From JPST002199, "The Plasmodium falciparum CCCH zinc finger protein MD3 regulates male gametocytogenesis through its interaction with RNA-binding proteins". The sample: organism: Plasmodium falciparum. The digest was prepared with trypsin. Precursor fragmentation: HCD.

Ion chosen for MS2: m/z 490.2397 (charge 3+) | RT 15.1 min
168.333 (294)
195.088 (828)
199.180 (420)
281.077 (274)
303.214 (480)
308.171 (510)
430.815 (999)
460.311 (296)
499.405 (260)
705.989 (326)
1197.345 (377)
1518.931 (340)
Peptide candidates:
1. GHLIEEEENDKR (90%)
Theoretical neutral mass: 1467.6954 Da
Share of listed intensity explained: 34%
Backbone bonds with an ion: 3 of 11
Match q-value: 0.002
Measured neutral mass: 1467.697 Da
Order not fixed by the main ion series: G1-H2, I4-D10, K11-R12
Peak annotations: 195.088: b2, 308.171: b3, 303.214: y2